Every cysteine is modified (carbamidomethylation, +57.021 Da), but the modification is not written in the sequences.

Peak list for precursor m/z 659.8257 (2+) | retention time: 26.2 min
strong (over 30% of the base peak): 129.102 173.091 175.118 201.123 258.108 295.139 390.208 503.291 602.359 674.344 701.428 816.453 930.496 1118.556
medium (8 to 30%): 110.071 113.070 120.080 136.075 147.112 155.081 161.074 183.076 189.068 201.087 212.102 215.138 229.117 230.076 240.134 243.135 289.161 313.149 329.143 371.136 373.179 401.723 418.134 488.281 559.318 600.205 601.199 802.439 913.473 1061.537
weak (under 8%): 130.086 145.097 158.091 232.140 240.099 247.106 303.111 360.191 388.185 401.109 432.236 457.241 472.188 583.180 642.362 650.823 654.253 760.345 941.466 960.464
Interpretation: EAGMNDVVLTGGR - almost certain, 99%
Modified residues: none
Molecular formula: C53H91N17O20S
Calculated monoisotopic mass: 1317.6347 Da
Share of listed intensity explained: 61%
Bonds covered: 11 of 12
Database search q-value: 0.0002
Observed mass: 1317.637 Da
Residues whose order the peaks leave open: E1-A2
Annotated peaks:
175.118,y1
232.140,y2
289.161,y3
390.208,y4
503.291,y5
602.359,y6
701.428,y7
816.453,y8
930.496,y9
1061.537,y10
1118.556,y11
201.087,b2
258.108,b3
158.091,y1-NH3
373.179,y4-NH3
913.473,y9-NH3
457.241,y9-NH3^2
183.076,b2-H2O
240.099,b3-H2O
371.136,b4-H2O
600.205,b6-H2O
173.091,a2
650.823,precursor-H2O^2
161.074,internal-GM-CO
189.068,internal-GM
215.138,internal-LT
230.076,internal-ND
303.111,internal-GMN
329.143,internal-NDV
418.134,internal-GMND

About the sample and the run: Ex vivo fecal microbiota cultured with drugs; proteins trypsin-digested; label-free nanoLC-MS/MS on C18 tip column, 1 h gradient, Orbitrap Exploris 480, DDA top-15 HCD. Conditions of this sample: organism: human gut metagenome; material: feces (ex vivo cultured gut microbiota). The peptides result from digestion with trypsin. Instrument: Orbitrap Exploris 480 (fragmentation by HCD).